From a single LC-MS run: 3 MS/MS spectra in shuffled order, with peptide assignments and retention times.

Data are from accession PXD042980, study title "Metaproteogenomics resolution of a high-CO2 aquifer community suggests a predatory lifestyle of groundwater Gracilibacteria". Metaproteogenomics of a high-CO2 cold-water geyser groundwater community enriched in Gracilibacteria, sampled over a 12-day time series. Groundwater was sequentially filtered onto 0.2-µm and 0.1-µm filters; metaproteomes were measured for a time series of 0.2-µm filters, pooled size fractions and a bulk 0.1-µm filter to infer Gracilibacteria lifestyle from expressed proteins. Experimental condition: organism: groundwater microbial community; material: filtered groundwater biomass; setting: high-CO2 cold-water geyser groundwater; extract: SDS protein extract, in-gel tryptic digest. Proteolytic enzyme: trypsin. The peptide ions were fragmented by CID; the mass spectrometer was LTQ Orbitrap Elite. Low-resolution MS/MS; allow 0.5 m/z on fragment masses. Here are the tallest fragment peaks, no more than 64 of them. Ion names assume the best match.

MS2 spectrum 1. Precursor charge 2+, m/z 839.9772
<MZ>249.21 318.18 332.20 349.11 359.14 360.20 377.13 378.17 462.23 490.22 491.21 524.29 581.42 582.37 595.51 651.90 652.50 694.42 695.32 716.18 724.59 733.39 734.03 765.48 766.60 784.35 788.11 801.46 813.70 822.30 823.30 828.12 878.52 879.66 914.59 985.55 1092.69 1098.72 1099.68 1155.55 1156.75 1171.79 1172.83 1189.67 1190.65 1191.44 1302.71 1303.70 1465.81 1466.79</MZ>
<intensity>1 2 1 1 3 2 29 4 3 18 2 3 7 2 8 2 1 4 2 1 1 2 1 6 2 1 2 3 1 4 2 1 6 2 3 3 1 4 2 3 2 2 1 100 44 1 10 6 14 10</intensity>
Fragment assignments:
b3-H2O+ 359.14
b3+ 377.13
b3+ iso1 378.17
a4+ 462.23
b4+ 490.22
b4+ iso1 491.21
y4+ 524.29
y5+ 581.42
y5+ iso1 582.37
y11++ 595.51
y6+ 694.42
y6+ iso1 695.32
y7+ 765.48
y7+ iso1 766.60
b7-NH3+ 784.35
b7+ 801.46
y8+ 878.52
y8+ iso1 879.66
b8+ 914.59
b9+ 985.55
b10+ 1098.72
b10+ iso1 1099.68
b11+ 1155.55
b11+ iso1 1156.75
y11-H2O+ 1171.79
y11-H2O+ iso1 1172.83
y11+ 1189.67
y11+ iso1 1190.65
y12+ 1302.71
y12+ iso1 1303.70
y13+ 1465.81
y13+ iso1 1466.79
Plausible peptides:
  NVYIPDVLAIGTIYK (confident)
RT (min): 79.9

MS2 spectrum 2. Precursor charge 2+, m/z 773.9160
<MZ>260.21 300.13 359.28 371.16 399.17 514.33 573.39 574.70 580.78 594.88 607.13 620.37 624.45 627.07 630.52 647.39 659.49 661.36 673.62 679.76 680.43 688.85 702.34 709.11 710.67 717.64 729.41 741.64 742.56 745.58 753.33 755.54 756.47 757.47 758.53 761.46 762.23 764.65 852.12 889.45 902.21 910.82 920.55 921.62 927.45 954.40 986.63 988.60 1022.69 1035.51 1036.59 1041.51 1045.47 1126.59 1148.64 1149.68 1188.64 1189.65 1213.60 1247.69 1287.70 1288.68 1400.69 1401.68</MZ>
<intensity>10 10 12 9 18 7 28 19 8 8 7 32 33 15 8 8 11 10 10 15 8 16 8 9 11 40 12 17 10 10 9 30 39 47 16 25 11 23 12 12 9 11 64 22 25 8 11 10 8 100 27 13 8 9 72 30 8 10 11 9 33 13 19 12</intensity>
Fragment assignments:
y2+ 260.21
b3+ 300.13
y3+ 359.28
a4+ 371.16
b4+ 399.17
b10++ 594.88
y5+ 620.37
y10++ 624.45
y11++ 688.85
y12++ 717.64
y6+ 757.47
y6+ iso1 758.53
y7+ 920.55
y7+ iso1 921.62
b8+ 927.45
y8+ 1035.51
y8+ iso1 1036.59
b9+ 1041.51
y9+ 1148.64
y9+ iso1 1149.68
b10+ 1188.64
y10+ 1247.69
b11+ 1287.70
b11+ iso1 1288.68
b12+ 1400.69
b12+ iso1 1401.68
Plausible peptides:
  LGEVLDYHNFVLK (confident)
RT (min): 67.0

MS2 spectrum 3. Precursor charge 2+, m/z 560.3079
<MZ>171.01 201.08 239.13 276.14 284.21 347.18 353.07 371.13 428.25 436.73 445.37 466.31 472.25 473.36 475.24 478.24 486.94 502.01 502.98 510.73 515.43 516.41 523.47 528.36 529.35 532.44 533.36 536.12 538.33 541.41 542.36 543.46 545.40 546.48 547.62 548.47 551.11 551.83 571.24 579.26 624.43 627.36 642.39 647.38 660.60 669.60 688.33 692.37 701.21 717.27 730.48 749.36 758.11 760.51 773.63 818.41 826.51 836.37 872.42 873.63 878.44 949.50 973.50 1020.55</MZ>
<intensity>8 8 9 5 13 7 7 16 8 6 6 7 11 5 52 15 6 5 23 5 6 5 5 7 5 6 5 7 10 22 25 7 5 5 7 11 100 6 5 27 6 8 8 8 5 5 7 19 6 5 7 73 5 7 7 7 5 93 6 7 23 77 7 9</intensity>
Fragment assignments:
b2+ 171.01
y2+ 276.14
b3+ 284.21
y3+ 347.18
b4+ 371.13
b5+ 428.25
y9++ 475.24
y4+ 478.24
y10++ 510.73
b6+ 541.41
precursor-H2O++ 551.11
y5+ 579.26
b7-H2O+ 624.43
b7+ 642.39
y6+ 692.37
y7+ 749.36
y8-H2O+ 818.41
b9-H2O+ 826.51
y8+ 836.37
y9+ 949.50
b10+ 973.50
y10+ 1020.55
Plausible peptides:
  VALSGLTMAEK (confident)
RT (min): 46.7